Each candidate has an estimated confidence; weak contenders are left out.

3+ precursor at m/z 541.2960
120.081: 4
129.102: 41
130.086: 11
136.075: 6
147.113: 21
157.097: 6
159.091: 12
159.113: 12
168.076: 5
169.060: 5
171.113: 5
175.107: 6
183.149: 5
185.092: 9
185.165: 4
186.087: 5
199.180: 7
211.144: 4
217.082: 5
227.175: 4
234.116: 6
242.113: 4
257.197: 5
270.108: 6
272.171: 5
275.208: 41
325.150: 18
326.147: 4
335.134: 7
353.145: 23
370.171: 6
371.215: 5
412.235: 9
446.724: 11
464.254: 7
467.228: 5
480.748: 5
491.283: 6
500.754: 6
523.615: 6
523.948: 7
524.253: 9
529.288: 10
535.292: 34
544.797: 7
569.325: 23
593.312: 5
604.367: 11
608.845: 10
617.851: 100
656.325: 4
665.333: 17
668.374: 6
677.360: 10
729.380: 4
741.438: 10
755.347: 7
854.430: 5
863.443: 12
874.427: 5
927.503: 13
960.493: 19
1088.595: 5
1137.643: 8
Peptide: QGTTPPIWHLTDKK
Match confidence: almost certain, 99%
Modifications: none
Formula: C74H116N20O21
Monoisotopic mass: 1620.8624 Da
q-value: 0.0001
Organism: Homo sapiens
Precursor neutral mass: 1620.866 Da
Order not shown by the fragments: Q1-G2, P6-I7, T11-D12
Peaks accounted for:
617.851: y10(2+)
275.208: y2
129.102: y1-H2O
535.292: precursor-H2O(3+)
569.325: y9(2+)
147.113: y1
665.333: b12-H2O(2+)
927.503: y7
159.091: Imm-W
863.443: b8-H2O
130.086: y1-NH3
604.367: y5
608.845: y10-H2O(2+)
677.360: b7-H2O
1137.643: y9
464.254: y7(2+)
491.283: y4
370.171: b4-H2O
270.108: b3-NH3
668.374: y11(2+)
500.754: b9-H2O(2+)
217.082: internal TD
169.060: b2-NH3
186.087: b2
467.228: b5-H2O
371.215: y6(2+)
168.076: b2-H2O
183.149: internal PI-CO
257.197: y2-H2O
211.144: internal PI
729.380: b13-H2O(2+)

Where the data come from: Sample organism: Homo sapiens. Conditions of this sample: strain: HEK-293T; material: cells. Protease: trypsin. Mass spectrometer Q Exactive, fragmentation HCD.